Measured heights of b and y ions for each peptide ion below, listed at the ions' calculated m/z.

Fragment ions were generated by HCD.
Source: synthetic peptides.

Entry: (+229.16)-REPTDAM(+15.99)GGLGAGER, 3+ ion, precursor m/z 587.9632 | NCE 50
175.12|72 [y1] 181.10|8 [y3++]
193.64|32 [b1++] 258.16|19 [b2++]
304.16|4 [y2] 306.69|6 [b3++]
357.21|9 [b4++] 361.18|11 [y3]
386.27|15 [b1] 414.72|100 [b5++]
432.22|12 [y4] 450.24|12 [b6++]
489.24|45 [y5] 515.31|7 [b2]
523.76|1 [b7++] 552.27|2 [b8++]
580.78|3 [b9++] 602.33|12 [y6]
612.37|1 [b3] 659.35|16 [y7]
713.41|4 [b4] 716.37|43 [y8]
828.44|27 [b5] 899.48|5 [b6]

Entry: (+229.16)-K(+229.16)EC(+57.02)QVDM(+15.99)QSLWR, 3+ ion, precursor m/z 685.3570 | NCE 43
175.12|82 [y1] 294.22|10 [b1++]
358.74|28 [b2++] 361.20|15 [y2]
438.75|28 [b3++] 474.28|12 [y3]
502.78|54 [b4++] 552.32|20 [b5++]
561.31|13 [y4] 587.43|7 [b1]
609.83|100 [b6++] 683.35|3 [b7++]
689.37|14 [y5] 747.38|3 [b8++]
847.44|5 [b10++] 1004.56|3 [b4]
1218.66|3 [b6]

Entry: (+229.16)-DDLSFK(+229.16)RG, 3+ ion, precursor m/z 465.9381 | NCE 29
345.20|5 [b1] 412.25|2 [y5++]
460.22|45 [b2] 468.80|100 [y6++]
526.31|11 [y7++] 573.31|5 [b3]
582.84|7 [b6++] 660.34|4 [b4]

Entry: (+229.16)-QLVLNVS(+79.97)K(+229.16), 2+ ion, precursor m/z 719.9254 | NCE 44
358.23|100 [b1] 376.28|17 [y1]
471.31|73 [b2] 570.38|45 [b3]
683.47|15 [b4] 797.51|13 [b5]
896.58|2 [b6]